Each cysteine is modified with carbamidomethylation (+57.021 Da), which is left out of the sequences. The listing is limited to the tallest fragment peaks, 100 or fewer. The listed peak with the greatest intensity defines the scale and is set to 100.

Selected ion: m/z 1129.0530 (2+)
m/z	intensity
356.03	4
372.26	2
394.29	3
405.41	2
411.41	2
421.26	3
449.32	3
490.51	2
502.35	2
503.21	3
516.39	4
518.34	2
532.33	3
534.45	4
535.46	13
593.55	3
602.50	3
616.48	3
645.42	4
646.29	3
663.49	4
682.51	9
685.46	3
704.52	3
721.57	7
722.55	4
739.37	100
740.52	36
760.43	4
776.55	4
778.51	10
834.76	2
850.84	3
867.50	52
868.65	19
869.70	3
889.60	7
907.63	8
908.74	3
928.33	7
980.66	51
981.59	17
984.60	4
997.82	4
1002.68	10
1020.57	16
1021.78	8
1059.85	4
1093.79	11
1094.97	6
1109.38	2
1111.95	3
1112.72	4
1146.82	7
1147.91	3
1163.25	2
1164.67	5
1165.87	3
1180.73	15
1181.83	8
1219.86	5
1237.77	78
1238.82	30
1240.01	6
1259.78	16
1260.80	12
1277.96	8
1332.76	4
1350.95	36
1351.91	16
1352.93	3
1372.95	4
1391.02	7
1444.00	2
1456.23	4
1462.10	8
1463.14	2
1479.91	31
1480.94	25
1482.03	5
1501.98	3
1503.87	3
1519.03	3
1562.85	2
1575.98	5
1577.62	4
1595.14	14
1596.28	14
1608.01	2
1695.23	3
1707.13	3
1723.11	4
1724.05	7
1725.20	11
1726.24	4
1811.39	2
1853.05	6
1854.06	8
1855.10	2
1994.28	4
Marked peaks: b4 (405.41) | b5-H2O (516.39) | y5-NH3 (518.34) | b5 (534.45) | y5 (535.46) | b6-H2O (645.42) | b6 (663.49) | y6 (682.51) | y7-H2O (721.57) | y7 (739.37) | y7 isotope (740.52) | b7-H2O (760.43) | b7 (778.51) | y8 (867.50) | y8 isotope (868.65) | b8-H2O (889.60) | b8 (907.63) | b8 isotope (908.74) | y9 (980.66) | y9 isotope (981.59) | b9-H2O (1002.68) | b9 (1020.57) | y10 (1093.79) | y10 isotope (1094.97) | b11 (1164.67) | b11 isotope (1165.87) | y11 (1180.73) | y11 isotope (1181.83) | y12-H2O (1219.86) | y12 (1237.77) | y12 isotope (1238.82) | b12-H2O (1259.78) | b12-H2O isotope (1260.80) | y13 (1350.95) | y13 isotope (1351.91) | b13-H2O (1372.95) | y14 (1479.91) | y14 isotope (1480.94) | b14-NH3 (1501.98) | b14 (1519.03) | b15 (1575.98) | y15 (1595.14) | y15 isotope (1596.28) | b16 (1723.11) | y16 (1724.05) | y17 (1853.05) | y17 isotope (1854.06)
Candidates:
#1 SGFIEEDELGSILKGFSSDAR (high)
Modifications: none; Error: +0.2 ppm; Share of listed intensity explained: 79%; Cleavages seen: 13 of 20; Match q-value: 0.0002; Precursor neutral mass: 2256.091 Da; Stretches of unproven order: S1-I4, S17-R21

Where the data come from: Protein cleavage by trypsin. Fragment masses are of low resolution, good to about 0.5 m/z.